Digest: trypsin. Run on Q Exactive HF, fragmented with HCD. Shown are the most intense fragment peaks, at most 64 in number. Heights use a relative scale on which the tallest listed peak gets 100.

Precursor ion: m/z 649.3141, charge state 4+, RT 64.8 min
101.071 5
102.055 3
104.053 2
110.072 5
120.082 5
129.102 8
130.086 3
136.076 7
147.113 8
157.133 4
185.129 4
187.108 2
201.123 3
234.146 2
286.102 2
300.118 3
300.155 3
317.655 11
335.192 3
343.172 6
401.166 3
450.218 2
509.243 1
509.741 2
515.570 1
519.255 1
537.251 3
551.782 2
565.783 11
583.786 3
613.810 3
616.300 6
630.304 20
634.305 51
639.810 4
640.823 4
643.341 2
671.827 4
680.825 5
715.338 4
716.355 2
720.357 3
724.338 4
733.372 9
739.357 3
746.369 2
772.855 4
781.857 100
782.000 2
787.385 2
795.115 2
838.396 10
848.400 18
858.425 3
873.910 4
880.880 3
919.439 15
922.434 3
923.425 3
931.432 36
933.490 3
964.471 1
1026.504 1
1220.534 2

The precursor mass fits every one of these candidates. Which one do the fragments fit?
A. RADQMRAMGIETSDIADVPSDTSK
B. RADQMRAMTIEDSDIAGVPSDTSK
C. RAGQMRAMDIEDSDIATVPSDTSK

A, that is, RADQMRAMGIETSDIADVPSDTSK. For the b and y ions, the match counts are 20 for A, 10 for B and 12 for C.

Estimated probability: 99%
Peak labels: 101.07 imm. Q, 102.06 imm. E, 104.05 imm. M, 129.10 y1-H2O, 130.09 y1-NH3, 147.11 y1, 157.13 int(IA-CO), 185.13 int(IA), 234.15 y2, 300.12 int(PSD), 300.16 int(GIE), 317.66 y6(2+), 335.19 y3, 343.17 b3, 401.17 int(PSDT), 450.22 y4, 509.24 b9(2+), 537.25 y5, 565.78 b10(2+), 616.30 y6-H2O, 630.30 b11(2+), 634.31 y6, 671.83 b12-H2O(2+), 680.83 b12(2+), 715.34 b13-H2O(2+), 716.36 y7-NH3, 724.34 b13(2+), 733.37 y7, 772.86 b14-H2O(2+), 781.86 b14(2+), 838.40 b15(2+), 848.40 y8, 873.91 b16(2+), 919.44 y9, 922.43 b17-H2O(2+), 931.43 b17(2+)